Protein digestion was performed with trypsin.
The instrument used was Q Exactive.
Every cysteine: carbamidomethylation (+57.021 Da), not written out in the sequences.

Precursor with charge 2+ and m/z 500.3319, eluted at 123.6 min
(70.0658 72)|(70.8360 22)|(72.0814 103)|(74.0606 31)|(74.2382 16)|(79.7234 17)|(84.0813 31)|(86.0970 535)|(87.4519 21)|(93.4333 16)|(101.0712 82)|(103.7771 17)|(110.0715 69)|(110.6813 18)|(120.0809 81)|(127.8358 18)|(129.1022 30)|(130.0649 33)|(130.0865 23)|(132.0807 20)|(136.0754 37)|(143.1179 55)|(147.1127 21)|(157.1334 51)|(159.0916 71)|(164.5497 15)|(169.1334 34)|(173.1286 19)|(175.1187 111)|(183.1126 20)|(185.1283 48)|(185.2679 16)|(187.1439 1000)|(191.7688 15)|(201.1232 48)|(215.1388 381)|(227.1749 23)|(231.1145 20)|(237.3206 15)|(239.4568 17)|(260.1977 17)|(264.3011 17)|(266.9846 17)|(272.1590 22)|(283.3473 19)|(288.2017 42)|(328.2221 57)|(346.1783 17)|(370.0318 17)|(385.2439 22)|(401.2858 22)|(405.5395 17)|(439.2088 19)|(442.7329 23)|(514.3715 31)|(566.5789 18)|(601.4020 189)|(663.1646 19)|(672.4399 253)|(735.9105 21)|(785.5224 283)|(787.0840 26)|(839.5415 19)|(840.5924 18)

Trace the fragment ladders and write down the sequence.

The precursor at m/z 500.3319, charge 2+, has a neutral mass of 998.649 Da.

y-ion series, C-terminus onward, starting at 19.018 (water plus a proton):
y1 175.1187: +156.1009 = R
y2 288.2017: +113.0830 = L/I
y3 401.2858: +113.0841 = L/I
y4 514.3715: +113.0857 = L/I
y5 601.4020: +87.0305 = S
y6 672.4399: +71.0379 = A
y7 785.5224: +113.0825 = L/I
Delta (MH+ - last y): 214.13 = maybe L/I + T; order not shown

With a proton (1.007) as the starting point, the b ladder from the N-terminus reads:
b2 215.1388: +214.1315 = maybe L/I + T; order not shown
b3 328.2221: +113.0833 = L/I

Partial sequence: [214.1315 Da]LASLLLR. Mass does not tell L from I, so L stands for either.

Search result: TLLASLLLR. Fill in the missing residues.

214.1315 = TL (calculated 214.132)
Total: 998.649 Da calculated, 998.649 Da from the precursor.

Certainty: 99%
Peaks accounted for:
  74.0606 a1
  86.0970 immonium L/I
  157.1334 internal-LA-CO
  173.1286 internal-SL-CO
  175.1187 y1
  183.1126 internal-SL-H2O
  185.1283 internal-LA
  187.1439 a2
  201.1232 internal-SL
  215.1388 b2
  227.1749 internal-LL
  272.1590 internal-LAS
  288.2017 y2
  328.2221 b3
  385.2439 internal-LLAS
  401.2858 y3
  514.3715 y4
  601.4020 y5
  672.4399 y6
  785.5224 y7